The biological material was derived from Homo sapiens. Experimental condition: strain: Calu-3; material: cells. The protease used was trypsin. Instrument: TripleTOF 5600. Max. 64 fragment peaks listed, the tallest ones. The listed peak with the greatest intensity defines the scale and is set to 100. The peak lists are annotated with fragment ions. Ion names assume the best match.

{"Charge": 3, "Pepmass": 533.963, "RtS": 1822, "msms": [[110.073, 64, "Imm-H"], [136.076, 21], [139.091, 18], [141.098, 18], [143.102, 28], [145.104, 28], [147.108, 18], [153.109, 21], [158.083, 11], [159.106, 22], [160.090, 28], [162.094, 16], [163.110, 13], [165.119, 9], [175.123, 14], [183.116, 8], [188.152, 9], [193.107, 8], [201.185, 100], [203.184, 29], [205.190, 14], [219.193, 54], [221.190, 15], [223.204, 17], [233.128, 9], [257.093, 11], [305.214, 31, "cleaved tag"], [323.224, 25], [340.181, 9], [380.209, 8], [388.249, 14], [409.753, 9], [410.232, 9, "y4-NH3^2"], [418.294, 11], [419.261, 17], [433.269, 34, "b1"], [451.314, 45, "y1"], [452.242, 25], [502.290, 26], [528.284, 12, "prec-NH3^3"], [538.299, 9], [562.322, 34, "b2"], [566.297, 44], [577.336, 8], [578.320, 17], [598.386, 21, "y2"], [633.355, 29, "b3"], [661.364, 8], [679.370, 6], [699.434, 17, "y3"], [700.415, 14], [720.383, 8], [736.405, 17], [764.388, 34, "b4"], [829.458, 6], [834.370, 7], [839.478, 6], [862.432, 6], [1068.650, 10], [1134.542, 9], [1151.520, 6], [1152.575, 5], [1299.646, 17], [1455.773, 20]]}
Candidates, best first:
* (+304.21)-QEAMHTFK(+304.21) - 0.99
PTMs: an iTRAQ 8-plex tag on the N-terminus and an iTRAQ 8-plex tag on K8
Calculated monoisotopic mass: 1598.8700 Da
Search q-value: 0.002
Protein: Inositol 1,4,5-trisphosphate-gated calcium channel ITPR3 (ITPR3, Q14573)
Protein's organism: Homo sapiens
Order not shown by the fragments: none